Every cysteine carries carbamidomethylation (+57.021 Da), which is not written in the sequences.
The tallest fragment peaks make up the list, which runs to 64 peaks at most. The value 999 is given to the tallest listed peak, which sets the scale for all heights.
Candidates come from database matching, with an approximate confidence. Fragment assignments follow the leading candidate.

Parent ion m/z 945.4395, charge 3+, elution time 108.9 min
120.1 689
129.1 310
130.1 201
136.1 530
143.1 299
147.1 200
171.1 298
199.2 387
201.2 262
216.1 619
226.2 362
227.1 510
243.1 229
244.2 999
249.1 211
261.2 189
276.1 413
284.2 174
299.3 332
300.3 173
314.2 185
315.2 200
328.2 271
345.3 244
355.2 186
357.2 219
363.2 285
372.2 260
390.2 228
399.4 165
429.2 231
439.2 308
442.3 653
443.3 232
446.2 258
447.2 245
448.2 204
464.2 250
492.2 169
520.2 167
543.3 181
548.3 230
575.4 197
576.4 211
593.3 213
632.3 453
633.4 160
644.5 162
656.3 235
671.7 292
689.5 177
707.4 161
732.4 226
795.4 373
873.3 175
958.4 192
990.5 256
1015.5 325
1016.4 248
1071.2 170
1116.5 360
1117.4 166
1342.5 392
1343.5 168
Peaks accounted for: 147.1 (y1 +K), 244.2 (y2 +P), 357.2 (y3 +L), 575.4 (y4 +W[Dioxidation]), 632.3 (y5 +G), 795.4 (y6 +Y), 958.4 (y7 +Y), 1015.5 (y8 +G), 1116.5 (y9 +T), 1342.5 (y11 +PE), 671.7 (y11^2), 216.1 (b2 +TN), 363.2 (b3 +F), 464.2 (b4 +T), 129.1 (y1-H2O), 226.2 (y2-H2O), 227.1 (y2-NH3), 446.2 (b4-H2O), 593.3 (b5-H2O), 707.4 (b6-NH3), 120.1 (imm(F)), 136.1 (imm(Y)), 633.4 (y5 13C), 1016.4 (y8 13C), 1117.4 (y9 13C), 1343.5 (y11 13C)
Peptide call: TNFTFLSYFQNEPETGYYGW[Dioxidation]LPK
How sure: 0.85
Alternative assignments: nothing close
Chemical formula: C135H180N28O40
Calculated mass: 2833.2912 Da
Bonds covered: 13 of 22
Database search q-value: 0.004
Observed mass: 2833.297 Da
Residues whose order the peaks leave open: T1-N2, F5-E12, P13-E14

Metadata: Cleavage enzyme: trypsin. The instrument in this experiment was Orbitrap Fusion Lumos. Fragment masses are of low resolution, good to about 0.5 m/z.